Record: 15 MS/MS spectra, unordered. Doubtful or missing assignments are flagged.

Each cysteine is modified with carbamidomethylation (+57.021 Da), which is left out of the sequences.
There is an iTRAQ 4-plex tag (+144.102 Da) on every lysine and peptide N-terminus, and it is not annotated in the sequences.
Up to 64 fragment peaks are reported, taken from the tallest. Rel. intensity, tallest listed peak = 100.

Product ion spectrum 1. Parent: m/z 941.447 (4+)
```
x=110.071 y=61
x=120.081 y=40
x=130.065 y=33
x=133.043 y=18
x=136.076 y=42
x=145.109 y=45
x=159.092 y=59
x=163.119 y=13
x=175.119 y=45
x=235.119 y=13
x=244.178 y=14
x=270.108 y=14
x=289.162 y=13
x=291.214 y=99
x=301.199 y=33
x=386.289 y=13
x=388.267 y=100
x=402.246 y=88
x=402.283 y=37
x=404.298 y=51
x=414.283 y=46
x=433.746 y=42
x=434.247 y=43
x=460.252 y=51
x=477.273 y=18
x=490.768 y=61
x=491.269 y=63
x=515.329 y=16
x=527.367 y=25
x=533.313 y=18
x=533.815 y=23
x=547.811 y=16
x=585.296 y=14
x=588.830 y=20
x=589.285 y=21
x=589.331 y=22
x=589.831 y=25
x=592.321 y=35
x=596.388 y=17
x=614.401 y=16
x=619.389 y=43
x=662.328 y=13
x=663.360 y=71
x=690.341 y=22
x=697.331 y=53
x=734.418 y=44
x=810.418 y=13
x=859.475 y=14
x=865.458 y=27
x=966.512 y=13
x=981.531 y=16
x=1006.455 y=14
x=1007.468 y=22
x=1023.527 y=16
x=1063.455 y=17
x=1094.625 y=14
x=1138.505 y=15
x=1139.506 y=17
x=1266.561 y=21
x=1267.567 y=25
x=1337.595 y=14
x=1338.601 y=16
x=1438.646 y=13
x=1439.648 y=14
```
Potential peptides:
1. VTDETSGCSLTCAQFHPDGLIFGTGTMDSQIK at M+1 (prob. 0.85)
Bond coverage: 10 of 31
Peak labels:
* 291.214 = y1
* 404.298 = y2
* 619.389 = y4
* 734.418 = y5
* 865.458 = y6
* 966.512 = y7
* 1023.527 = y8
* 244.178 = b1
* 460.252 = b3
* 690.341 = b5
* 386.289 = y2-H2O
* 515.329 = y3-NH3
* 1063.455 = b9-H2O
* 270.108 = PDG internal
* 110.071 = Imm-H
* 120.081 = Imm-F
* 133.043 = Imm-C(cam)
* 145.109 = intact tag

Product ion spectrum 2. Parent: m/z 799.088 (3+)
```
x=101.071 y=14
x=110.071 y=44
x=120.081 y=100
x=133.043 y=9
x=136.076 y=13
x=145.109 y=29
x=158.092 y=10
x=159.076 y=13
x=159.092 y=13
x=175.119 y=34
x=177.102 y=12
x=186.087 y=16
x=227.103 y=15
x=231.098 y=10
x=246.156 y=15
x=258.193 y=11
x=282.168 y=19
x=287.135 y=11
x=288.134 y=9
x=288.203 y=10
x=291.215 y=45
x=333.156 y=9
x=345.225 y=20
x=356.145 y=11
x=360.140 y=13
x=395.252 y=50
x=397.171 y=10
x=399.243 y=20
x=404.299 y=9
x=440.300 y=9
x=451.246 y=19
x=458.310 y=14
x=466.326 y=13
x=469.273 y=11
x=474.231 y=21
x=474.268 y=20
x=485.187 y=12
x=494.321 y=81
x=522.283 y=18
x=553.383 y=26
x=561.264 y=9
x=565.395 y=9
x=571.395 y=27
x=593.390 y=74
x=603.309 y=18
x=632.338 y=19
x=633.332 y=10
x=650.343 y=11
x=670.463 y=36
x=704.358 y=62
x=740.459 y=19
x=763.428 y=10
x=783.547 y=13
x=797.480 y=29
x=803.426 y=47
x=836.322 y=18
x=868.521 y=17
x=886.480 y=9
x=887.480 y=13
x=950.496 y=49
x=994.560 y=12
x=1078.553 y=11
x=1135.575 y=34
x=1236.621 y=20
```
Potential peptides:
1. HLVVFGASGFTGQFVTEEVAR (prob. 0.99)
Bond coverage: 18 of 20
Peak labels:
* 175.119 = y1
* 246.156 = y2
* 345.225 = y3
* 474.268 = y4
* 603.309 = y5
* 704.358 = y6
* 803.426 = y7
* 950.496 = y8
* 1078.553 = y9
* 1135.575 = y10
* 1236.621 = y11
* 282.168 = b1
* 395.252 = b2
* 494.321 = b3
* 593.390 = b4
* 740.459 = b5
* 797.480 = b6
* 399.243 = b6++
* 868.521 = b7
* 158.092 = y1-NH3
* 469.273 = b8-H2O++
* 994.560 = b9-H2O
* 466.326 = a3
* 565.395 = a4
* 159.076 = AS internal
* 186.087 = GQ internal
* 231.098 = TE internal
* 287.135 = TGQ internal
* 333.156 = GQF internal
* 360.140 = TEE internal
* 101.071 = Imm-Q
* 110.071 = Imm-H
* 120.081 = Imm-F
* 145.109 = intact tag

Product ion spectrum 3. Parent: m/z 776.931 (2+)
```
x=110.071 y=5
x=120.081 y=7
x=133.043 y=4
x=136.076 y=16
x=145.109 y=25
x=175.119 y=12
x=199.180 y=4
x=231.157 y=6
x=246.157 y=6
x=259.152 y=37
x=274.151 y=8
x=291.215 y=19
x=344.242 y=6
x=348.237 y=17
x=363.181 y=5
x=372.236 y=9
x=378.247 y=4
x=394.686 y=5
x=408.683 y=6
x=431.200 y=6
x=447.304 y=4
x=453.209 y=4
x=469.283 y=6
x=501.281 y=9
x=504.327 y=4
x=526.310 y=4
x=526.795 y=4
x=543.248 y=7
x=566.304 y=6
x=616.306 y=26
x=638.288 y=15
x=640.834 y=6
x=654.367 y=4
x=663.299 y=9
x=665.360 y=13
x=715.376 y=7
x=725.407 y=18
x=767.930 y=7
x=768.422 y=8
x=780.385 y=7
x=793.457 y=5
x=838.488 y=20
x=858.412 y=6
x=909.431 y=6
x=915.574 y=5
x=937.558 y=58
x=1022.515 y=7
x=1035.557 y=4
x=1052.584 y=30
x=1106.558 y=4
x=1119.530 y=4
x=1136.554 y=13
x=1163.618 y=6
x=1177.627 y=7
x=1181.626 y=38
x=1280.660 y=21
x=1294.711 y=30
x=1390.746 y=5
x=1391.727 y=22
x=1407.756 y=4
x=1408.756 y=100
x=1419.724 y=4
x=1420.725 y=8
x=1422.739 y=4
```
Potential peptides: unknown

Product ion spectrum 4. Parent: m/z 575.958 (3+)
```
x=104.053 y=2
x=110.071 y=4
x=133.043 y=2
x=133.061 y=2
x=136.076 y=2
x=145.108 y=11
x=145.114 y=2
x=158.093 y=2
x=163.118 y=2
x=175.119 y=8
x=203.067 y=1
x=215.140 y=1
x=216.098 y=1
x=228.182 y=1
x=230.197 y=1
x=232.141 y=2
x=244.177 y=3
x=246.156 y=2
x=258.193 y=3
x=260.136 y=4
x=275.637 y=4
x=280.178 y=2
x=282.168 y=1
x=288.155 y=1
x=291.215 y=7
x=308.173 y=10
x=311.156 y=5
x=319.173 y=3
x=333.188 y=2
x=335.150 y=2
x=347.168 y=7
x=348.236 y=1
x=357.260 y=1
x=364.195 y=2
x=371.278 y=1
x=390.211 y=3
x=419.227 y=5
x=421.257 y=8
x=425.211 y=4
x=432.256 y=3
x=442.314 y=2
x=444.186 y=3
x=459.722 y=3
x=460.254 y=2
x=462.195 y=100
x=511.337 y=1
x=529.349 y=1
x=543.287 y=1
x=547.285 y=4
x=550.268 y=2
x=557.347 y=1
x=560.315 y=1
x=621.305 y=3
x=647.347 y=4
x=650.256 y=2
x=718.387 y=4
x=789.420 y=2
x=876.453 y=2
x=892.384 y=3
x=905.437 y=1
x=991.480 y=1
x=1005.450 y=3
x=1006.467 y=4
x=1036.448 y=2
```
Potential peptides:
1. HHMALDSAASQLSGR at M+1 (prob. 0.99)
Bond coverage: 14 of 14
Peak labels:
* 175.119 = y1
* 232.141 = y2
* 319.173 = y3
* 432.256 = y4
* 560.315 = y5
* 647.347 = y6
* 718.387 = y7
* 789.420 = y8
* 876.453 = y9
* 991.480 = y10
* 282.168 = b1
* 419.227 = b2
* 550.268 = b3
* 275.637 = b3++
* 621.305 = b4
* 311.156 = b4++
* 425.211 = b6++
* 158.093 = y1-NH3
* 543.287 = y5-NH3
* 459.722 = b7-H2O++
* 104.053 = Imm-M
* 110.071 = Imm-H
* 145.108 = intact tag

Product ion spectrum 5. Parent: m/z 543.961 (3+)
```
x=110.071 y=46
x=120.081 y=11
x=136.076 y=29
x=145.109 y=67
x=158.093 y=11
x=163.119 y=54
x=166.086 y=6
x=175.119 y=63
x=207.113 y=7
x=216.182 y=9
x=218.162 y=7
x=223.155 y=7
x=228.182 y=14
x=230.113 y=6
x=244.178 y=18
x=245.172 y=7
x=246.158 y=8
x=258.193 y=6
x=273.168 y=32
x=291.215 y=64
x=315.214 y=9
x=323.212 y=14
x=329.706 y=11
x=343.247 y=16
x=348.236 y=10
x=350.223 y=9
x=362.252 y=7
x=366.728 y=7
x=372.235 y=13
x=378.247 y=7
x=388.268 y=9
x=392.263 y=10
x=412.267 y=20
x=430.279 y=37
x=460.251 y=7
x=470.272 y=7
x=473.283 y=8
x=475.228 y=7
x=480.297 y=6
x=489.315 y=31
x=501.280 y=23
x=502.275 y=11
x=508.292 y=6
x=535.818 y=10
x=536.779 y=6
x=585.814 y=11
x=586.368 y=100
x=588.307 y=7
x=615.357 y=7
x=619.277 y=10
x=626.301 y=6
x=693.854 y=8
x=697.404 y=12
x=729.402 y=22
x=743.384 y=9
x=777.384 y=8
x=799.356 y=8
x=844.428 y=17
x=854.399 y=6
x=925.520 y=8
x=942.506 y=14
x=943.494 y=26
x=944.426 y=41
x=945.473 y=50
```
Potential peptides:
1. VTN(deam)KVCCTSK (prob. 0.65)
Peak labels:
* 291.215 = y1
* 378.247 = y2
* 799.356 = y5
* 585.814 = y7++
* 693.854 = y9++
* 244.178 = b1
* 460.251 = b3
* 366.728 = b4++
* 216.182 = a1
* 145.109 = intact tag

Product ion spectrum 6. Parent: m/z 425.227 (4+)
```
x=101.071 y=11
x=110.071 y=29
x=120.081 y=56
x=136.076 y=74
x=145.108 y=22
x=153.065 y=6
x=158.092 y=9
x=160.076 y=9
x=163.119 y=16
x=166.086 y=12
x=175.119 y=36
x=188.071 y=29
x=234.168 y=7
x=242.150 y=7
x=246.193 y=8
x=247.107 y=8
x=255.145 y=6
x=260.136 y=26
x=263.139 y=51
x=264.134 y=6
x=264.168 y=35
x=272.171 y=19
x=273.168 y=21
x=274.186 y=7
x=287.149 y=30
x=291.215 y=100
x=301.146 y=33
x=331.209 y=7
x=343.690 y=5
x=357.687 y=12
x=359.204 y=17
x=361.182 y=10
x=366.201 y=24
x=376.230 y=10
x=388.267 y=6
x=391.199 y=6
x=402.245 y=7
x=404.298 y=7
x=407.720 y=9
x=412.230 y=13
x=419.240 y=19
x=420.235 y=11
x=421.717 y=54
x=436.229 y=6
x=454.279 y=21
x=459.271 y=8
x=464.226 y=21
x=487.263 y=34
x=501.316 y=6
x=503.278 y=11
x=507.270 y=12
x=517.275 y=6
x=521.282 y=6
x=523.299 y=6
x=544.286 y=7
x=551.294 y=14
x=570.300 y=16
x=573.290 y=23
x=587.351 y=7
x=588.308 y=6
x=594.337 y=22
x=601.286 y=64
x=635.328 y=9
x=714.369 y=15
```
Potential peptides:
1. DFGHIQYVAS(-h2o)YK (prob. 0.90)
Bond coverage: 9 of 11
Peak labels:
* 291.215 = y1
* 454.279 = y2
* 523.299 = y3
* 594.337 = y4
* 412.230 = y9+++
* 260.136 = b1
* 464.226 = b3
* 601.286 = b4
* 301.146 = b4++
* 714.369 = b5
* 357.687 = b5++
* 421.717 = b6++
* 588.308 = b9++
* 274.186 = y1-NH3
* 436.229 = a3
* 573.290 = a4
* 242.150 = IQ internal
* 263.139 = YV internal
* 391.199 = QYV internal
* 101.071 = Imm-Q
* 110.071 = Imm-H
* 120.081 = Imm-F
* 136.076 = Imm-Y
* 145.108 = intact tag

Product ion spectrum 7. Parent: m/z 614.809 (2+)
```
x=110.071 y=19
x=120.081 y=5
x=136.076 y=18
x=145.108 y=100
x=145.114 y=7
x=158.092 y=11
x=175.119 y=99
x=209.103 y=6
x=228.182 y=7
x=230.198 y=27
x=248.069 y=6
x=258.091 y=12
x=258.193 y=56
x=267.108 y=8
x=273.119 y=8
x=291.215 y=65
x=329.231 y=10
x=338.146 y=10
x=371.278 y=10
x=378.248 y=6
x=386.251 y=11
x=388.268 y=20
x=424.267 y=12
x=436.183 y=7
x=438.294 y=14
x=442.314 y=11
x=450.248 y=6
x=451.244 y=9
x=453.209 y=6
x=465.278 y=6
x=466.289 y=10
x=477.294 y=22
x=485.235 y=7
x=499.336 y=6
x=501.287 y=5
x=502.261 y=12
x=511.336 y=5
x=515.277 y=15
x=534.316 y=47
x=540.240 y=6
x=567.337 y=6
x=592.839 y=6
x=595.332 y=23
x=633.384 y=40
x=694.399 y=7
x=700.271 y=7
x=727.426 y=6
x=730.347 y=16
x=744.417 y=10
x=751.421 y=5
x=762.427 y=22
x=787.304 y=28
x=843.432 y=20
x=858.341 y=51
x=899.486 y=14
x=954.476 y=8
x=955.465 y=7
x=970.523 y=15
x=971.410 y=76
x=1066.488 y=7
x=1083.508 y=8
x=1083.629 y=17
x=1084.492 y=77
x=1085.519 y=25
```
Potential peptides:
1. ILASCSYDR (prob. 0.99)
Bond coverage: 7 of 8
Peak labels:
* 175.119 = y1
* 453.209 = y3
* 540.240 = y4
* 700.271 = y5
* 787.304 = y6
* 858.341 = y7
* 258.193 = b1
* 371.278 = b2
* 442.314 = b3
* 158.092 = y1-NH3
* 273.119 = y2-NH3
* 436.183 = y3-NH3
* 511.336 = b4-H2O
* 230.198 = a1
* 136.076 = Imm-Y
* 145.108 = intact tag

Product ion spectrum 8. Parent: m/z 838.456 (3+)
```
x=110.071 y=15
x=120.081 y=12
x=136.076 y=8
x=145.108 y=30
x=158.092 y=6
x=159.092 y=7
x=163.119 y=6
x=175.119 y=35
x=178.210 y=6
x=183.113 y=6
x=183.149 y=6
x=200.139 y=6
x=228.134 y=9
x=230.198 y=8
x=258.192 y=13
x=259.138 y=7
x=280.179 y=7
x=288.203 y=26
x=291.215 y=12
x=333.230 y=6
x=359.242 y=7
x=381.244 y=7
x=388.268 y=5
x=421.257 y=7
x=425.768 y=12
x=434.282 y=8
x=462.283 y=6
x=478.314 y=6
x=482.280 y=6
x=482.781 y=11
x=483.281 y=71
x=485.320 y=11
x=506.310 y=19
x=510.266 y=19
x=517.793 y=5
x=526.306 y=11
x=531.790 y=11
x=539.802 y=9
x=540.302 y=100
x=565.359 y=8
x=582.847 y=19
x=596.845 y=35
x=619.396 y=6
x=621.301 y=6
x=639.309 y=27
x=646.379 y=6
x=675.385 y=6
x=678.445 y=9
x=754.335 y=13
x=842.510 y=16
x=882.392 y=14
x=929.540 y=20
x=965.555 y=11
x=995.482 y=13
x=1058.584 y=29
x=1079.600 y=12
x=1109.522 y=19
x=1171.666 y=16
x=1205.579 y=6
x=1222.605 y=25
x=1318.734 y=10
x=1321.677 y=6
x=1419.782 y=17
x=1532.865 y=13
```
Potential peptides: not identified

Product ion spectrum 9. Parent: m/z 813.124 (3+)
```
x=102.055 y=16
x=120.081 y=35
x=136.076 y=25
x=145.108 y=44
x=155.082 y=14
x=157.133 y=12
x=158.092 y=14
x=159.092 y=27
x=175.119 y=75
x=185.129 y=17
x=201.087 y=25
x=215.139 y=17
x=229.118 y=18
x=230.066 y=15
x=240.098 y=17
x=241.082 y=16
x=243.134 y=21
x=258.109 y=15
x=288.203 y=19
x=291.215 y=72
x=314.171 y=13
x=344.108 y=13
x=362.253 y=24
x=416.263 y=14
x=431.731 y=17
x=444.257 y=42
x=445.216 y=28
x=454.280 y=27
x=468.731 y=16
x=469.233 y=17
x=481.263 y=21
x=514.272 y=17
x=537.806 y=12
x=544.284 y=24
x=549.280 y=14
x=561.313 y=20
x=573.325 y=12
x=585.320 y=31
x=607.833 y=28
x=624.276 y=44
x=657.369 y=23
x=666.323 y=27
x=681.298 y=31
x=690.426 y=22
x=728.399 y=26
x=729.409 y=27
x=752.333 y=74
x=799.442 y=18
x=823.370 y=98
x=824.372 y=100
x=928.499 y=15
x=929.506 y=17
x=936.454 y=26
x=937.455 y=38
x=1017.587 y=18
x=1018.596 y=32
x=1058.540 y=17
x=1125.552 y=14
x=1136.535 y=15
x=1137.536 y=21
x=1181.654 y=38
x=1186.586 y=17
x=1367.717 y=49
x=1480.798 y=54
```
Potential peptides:
1. SDNKEVLASVCAAITNIAK at M+1 (prob. 0.70)
Peak labels:
* 291.215 = y1
* 362.253 = y2
* 690.426 = y5
* 431.731 = b5++
* 481.263 = b6++
* 537.806 = b7++
* 573.325 = b8++
* 607.833 = b9-H2O++
* 657.369 = b10-H2O++
* 102.055 = Imm-E
* 145.108 = intact tag

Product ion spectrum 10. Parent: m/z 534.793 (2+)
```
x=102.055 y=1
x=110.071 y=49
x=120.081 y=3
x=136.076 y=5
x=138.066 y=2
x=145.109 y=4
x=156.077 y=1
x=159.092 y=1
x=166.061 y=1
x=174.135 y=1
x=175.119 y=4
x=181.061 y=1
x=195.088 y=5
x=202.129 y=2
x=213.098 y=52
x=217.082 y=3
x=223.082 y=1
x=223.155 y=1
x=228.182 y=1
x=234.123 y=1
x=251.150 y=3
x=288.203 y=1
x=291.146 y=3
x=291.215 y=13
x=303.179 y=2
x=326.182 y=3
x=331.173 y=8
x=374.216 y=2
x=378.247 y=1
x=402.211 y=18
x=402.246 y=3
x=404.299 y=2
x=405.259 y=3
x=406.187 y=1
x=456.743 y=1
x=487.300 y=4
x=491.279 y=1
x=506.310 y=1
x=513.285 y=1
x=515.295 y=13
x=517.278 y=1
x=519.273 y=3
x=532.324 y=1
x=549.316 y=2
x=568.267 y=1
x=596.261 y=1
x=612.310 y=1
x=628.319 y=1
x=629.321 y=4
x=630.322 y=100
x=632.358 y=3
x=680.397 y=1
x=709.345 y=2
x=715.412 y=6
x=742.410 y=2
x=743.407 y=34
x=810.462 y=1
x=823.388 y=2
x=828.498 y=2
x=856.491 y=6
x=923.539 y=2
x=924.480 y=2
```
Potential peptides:
1. GEALDLLHG (prob. 0.99)
Bond coverage: 7 of 8
Peak labels:
* 213.098 = y2
* 326.182 = y3
* 202.129 = b1
* 331.173 = b2
* 402.211 = b3
* 515.295 = b4
* 630.322 = b5
* 743.407 = b6
* 856.491 = b7
* 195.088 = y2-H2O
* 612.310 = b5-H2O
* 174.135 = a1
* 303.179 = a2
* 374.216 = a3
* 487.300 = a4
* 715.412 = a6
* 828.498 = a7
* 223.155 = LH-CO internal
* 251.150 = LH internal
* 102.055 = Imm-E
* 110.071 = Imm-H
* 145.109 = intact tag

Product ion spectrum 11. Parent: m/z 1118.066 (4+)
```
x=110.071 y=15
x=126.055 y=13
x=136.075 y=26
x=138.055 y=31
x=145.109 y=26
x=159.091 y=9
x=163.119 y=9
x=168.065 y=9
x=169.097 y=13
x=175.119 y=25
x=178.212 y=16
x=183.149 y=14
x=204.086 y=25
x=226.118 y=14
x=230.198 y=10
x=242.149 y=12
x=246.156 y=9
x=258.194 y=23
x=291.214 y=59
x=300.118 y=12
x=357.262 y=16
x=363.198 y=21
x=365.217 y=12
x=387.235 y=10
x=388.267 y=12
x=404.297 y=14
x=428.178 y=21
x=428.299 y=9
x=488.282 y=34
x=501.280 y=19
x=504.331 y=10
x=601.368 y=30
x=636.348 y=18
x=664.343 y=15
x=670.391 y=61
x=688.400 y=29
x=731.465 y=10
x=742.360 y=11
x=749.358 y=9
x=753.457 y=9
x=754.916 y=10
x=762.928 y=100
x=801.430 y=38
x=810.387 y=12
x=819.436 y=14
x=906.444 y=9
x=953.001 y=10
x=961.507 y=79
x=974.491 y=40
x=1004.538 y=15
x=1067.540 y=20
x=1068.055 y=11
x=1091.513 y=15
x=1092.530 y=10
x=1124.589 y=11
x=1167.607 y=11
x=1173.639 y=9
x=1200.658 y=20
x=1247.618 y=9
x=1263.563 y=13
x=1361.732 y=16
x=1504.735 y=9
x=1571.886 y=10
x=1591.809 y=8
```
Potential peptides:
1. ITELSMPSDQYELQLQNSIPDPQGDPARPVAILTQDTSR at M+1 (prob. 0.75)
2. ITELSMPSDQYELQLQN(deam)SIPDPQGDPARPVAILTQDTSR (prob. 0.05)
The extra dalton could be deamidation or an isotope peak.
Peak labels, taking the likeliest candidate:
* 175.119 = y1
* 363.198 = y3
* 1004.538 = y9
* 1200.658 = y11
* 762.928 = y14++
* 961.507 = y18++
* 1067.540 = y20++
* 1167.607 = y22++
* 258.194 = b1
* 488.282 = b3
* 601.368 = b4
* 688.400 = b5
* 819.436 = b6
* 953.001 = y18-NH3++
* 670.391 = b5-H2O
* 801.430 = b6-H2O
* 230.198 = a1
* 169.097 = PA internal
* 226.118 = PQ internal
* 242.149 = LQ internal
* 300.118 = PSD internal
* 428.178 = PSDQ internal
* 136.075 = Imm-Y
* 145.109 = intact tag

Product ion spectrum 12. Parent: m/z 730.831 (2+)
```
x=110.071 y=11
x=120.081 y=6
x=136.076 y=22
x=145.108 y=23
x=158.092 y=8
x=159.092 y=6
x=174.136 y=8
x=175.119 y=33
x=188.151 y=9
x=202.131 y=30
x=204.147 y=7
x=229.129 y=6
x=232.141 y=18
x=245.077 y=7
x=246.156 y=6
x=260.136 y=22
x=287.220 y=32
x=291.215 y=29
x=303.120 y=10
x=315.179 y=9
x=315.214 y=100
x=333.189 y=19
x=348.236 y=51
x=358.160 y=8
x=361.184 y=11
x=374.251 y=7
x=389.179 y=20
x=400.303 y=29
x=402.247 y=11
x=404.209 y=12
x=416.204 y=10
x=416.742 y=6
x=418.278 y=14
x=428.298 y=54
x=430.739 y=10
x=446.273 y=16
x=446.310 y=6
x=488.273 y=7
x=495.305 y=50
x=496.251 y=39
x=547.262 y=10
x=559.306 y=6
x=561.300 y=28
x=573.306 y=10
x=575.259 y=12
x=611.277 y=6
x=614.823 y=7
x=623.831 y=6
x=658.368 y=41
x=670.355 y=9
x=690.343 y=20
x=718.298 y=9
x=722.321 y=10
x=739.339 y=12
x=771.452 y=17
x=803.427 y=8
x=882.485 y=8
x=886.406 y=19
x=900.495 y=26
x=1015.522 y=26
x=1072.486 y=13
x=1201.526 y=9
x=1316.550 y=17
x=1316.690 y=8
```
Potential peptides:
1. DEWFQN(deam)SYAR (prob. 0.99)
Bond coverage: 8 of 9
Peak labels:
* 175.119 = y1
* 246.156 = y2
* 496.251 = y4
* 611.277 = y5
* 739.339 = y6
* 886.406 = y7
* 1072.486 = y8
* 1201.526 = y9
* 260.136 = b1
* 389.179 = b2
* 575.259 = b3
* 722.321 = b4
* 158.092 = y1-NH3
* 229.129 = y2-NH3
* 232.141 = a1
* 361.184 = a2
* 547.262 = a3
* 120.081 = Imm-F
* 136.076 = Imm-Y
* 159.092 = Imm-W
* 145.108 = intact tag

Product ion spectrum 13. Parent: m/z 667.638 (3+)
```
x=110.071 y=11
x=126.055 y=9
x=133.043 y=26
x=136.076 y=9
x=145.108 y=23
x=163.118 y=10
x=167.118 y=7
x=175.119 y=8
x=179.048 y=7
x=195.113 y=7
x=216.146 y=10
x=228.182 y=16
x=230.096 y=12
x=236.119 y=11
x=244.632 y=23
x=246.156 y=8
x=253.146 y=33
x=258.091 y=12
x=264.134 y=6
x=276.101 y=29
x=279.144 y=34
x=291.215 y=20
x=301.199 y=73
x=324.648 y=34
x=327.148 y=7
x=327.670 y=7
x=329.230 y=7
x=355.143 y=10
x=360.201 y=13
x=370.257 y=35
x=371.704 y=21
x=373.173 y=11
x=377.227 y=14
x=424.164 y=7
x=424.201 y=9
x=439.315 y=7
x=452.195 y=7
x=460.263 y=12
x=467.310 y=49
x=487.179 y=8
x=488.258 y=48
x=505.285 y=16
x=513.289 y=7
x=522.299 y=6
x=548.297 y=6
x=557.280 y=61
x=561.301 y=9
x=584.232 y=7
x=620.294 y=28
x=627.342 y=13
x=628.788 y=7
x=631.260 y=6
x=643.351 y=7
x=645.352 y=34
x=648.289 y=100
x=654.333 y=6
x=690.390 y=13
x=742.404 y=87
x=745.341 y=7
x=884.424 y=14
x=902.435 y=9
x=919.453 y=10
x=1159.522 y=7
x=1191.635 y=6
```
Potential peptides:
1. TNQCPPPCCPPKPC (prob. 0.99)
Bond coverage: 12 of 13
Peak labels:
* 179.048 = y1
* 276.101 = y2
* 548.297 = y3
* 645.352 = y4
* 742.404 = y5
* 371.704 = y5++
* 902.435 = y6
* 1159.522 = y8
* 628.788 = y9++
* 246.156 = b1
* 360.201 = b2
* 488.258 = b3
* 648.289 = b4
* 745.341 = b5
* 258.091 = y2-H2O
* 627.342 = y4-H2O
* 631.260 = b4-NH3
* 460.263 = a3
* 620.294 = a4
* 355.143 = CPP internal
* 452.195 = CPPP internal
* 467.310 = PPK internal
* 884.424 = PCCPPK internal
* 133.043 = Imm-C(cam)
* 145.108 = intact tag

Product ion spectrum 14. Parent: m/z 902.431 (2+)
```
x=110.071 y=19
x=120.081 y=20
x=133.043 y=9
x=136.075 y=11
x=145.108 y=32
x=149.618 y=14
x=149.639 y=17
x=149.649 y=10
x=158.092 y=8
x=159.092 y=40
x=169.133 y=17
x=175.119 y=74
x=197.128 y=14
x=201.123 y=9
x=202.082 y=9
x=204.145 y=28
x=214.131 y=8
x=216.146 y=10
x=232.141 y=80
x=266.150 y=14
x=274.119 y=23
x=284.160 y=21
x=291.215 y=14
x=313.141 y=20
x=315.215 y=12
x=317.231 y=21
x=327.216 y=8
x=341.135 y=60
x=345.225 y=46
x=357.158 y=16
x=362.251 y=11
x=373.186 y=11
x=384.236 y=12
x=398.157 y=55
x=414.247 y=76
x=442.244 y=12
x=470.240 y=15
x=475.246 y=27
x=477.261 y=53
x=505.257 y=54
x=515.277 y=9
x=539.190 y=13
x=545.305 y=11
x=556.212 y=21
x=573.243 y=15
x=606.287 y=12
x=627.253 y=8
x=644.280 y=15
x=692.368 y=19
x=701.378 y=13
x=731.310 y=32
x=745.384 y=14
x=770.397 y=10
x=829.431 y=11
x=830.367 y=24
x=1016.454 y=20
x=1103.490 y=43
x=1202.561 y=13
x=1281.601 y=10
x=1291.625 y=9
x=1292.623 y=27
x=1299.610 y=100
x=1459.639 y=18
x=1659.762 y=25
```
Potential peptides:
1. SLCPVSWVSAWD(-h2o)DR (prob. 0.45)
2. SLCPVSWVSAWDD(-h2o)R (prob. 0.45)
The fragments leave the site open.
Peak labels, taking the likeliest candidate:
* 175.119 = y1
* 573.243 = y4
* 644.280 = y5
* 731.310 = y6
* 1016.454 = y8
* 1103.490 = y9
* 1202.561 = y10
* 1299.610 = y11
* 1459.639 = y12
* 232.141 = b1
* 345.225 = b2
* 505.257 = b3
* 701.378 = b5
* 158.092 = y1-NH3
* 556.212 = y4-NH3
* 627.253 = y5-NH3
* 1281.601 = y11-H2O
* 327.216 = b2-H2O
* 770.397 = b6-H2O
* 204.145 = a1
* 317.231 = a2
* 477.261 = a3
* 169.133 = PV-CO internal
* 197.128 = PV internal
* 266.150 = PVS-H2O internal
* 274.119 = SW internal
* 284.160 = PVS internal
* 357.158 = CPV internal
* 373.186 = VSW internal
* 470.240 = LCPV internal
* 133.043 = Imm-C(cam)
* 159.092 = Imm-W
* 145.108 = intact tag

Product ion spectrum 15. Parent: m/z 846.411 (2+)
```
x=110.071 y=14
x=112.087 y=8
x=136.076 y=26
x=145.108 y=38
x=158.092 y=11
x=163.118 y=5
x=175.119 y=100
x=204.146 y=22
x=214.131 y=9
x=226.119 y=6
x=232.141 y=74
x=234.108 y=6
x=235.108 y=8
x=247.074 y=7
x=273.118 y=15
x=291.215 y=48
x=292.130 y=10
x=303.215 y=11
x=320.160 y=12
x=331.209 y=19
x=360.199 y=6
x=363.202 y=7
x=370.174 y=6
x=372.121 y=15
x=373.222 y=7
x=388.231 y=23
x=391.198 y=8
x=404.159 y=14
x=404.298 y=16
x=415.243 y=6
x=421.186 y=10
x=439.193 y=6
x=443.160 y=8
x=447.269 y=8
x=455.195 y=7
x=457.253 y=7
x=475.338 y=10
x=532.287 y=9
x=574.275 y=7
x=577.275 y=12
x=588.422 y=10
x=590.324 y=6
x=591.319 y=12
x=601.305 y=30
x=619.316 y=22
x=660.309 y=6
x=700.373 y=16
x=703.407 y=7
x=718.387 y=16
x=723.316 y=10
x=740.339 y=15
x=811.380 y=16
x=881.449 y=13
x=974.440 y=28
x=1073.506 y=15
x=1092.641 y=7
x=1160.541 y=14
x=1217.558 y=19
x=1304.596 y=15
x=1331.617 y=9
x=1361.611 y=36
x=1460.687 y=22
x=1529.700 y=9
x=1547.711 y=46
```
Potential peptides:
1. SVGSGSVYAYGVMDR (prob. 0.99)
Bond coverage: 12 of 14
Peak labels:
* 175.119 = y1
* 421.186 = y3
* 577.275 = y5
* 740.339 = y6
* 811.380 = y7
* 974.440 = y8
* 1073.506 = y9
* 1160.541 = y10
* 1217.558 = y11
* 1304.596 = y12
* 1361.611 = y13
* 1460.687 = y14
* 232.141 = b1
* 331.209 = b2
* 388.231 = b3
* 532.287 = b5
* 619.316 = b6
* 718.387 = b7
* 881.449 = b8
* 158.092 = y1-NH3
* 273.118 = y2-NH3
* 404.159 = y3-NH3
* 723.316 = y6-NH3
* 457.253 = b4-H2O
* 601.305 = b6-H2O
* 700.373 = b7-H2O
* 204.146 = a1
* 303.215 = a2
* 591.319 = a6
* 235.108 = YA internal
* 247.074 = MD internal
* 292.130 = AYG internal
* 320.160 = YGV internal
* 391.198 = AYGV internal
* 455.195 = YAYG internal
* 112.087 = Imm-R-NH3
* 136.076 = Imm-Y
* 145.108 = intact tag

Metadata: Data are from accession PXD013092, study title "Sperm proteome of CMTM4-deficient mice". Sample organism: Mus musculus. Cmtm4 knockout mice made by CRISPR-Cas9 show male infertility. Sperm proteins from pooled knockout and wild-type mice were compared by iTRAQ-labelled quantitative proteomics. Sample conditions: material: sperm; itraq mix: Cmtm4 knockout and wild type. Digestion: trypsin. Spectra were acquired on Q Exactive.